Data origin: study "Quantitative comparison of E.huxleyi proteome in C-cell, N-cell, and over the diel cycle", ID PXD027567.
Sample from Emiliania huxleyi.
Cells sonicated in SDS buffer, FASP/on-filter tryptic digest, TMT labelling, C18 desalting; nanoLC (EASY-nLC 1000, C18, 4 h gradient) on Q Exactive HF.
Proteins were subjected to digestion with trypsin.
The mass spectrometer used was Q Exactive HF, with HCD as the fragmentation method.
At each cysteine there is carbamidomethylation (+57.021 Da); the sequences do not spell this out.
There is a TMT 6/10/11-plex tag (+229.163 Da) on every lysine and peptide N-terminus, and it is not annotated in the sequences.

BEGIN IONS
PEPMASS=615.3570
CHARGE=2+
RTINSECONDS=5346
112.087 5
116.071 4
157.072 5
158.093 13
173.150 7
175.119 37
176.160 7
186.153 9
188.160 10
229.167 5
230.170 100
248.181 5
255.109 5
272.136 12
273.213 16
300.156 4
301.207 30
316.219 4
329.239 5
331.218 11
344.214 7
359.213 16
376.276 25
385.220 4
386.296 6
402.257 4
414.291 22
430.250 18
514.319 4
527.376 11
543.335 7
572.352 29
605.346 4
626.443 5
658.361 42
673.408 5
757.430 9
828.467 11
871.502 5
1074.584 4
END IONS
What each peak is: [(112.087, "imm. R-17"), (158.093, "y1-17"), (175.119, "y1"), (230.170, "whole tag"), (272.136, "y2-17"), (300.156, "internal AID"), (331.218, "a1"), (359.213, "b1"), (385.220, "y3-17"), (402.257, "a2"), (430.250, "b2"), (543.335, "b3"), (572.352, "y5"), (658.361, "b4"), (757.430, "b5"), (828.467, "b6"), (871.502, "y8")]
Rank 1: EAIDVAINR, very strong, 99%
Modifications: only the fixed ones | Calculated monoisotopic mass: 1228.6978 Da | Precursor mass error: +1.3 ppm | Matched intensity: 62% | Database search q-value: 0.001 | Protein: Solute-binding protein family 5 domain-containing protein (EMIHUDRAFT_113427, R1D594) | Organism: Emiliania huxleyi | Observed mass: 1228.699 Da